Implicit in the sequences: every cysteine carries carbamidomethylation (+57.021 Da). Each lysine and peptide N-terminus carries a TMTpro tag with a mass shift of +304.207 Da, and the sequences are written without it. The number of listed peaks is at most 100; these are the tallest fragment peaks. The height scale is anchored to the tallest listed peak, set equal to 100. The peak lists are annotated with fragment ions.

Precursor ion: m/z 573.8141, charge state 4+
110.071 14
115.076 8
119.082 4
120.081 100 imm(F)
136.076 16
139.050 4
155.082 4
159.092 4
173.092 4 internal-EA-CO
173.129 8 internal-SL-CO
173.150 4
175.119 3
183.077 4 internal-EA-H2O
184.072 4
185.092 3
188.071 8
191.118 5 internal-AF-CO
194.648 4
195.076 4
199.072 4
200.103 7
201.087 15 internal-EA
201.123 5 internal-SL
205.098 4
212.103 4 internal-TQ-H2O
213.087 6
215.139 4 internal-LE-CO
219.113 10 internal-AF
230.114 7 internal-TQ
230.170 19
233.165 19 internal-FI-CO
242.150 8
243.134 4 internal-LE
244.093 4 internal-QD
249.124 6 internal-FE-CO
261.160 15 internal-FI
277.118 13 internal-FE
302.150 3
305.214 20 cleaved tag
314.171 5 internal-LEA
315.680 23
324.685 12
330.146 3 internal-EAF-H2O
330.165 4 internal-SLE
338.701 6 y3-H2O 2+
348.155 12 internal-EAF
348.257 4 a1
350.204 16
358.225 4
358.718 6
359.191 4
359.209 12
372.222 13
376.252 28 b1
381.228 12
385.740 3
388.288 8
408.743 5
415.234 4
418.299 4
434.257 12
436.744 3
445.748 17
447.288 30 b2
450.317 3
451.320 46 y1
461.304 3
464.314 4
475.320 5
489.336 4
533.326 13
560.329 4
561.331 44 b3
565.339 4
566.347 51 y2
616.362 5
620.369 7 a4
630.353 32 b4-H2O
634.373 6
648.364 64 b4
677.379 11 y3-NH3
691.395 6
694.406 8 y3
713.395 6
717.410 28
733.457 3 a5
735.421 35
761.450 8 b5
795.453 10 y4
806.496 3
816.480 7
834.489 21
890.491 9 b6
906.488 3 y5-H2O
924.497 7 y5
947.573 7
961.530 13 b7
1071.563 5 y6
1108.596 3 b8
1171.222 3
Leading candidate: AANSLEAFIFETQDK (99%)
PTMs: only the fixed ones
Calculated monoisotopic mass: 2291.2295 Da
Matched intensity: 59%
Protein: Hypoxia up-regulated protein 1 (HYOU1, Q9Y4L1)
Residues whose order the peaks leave open: none

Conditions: The sample under study is from Homo sapiens. Protein digestion was performed with trypsin. Peptides were fragmented with HCD and the spectra were recorded on Orbitrap Exploris 480.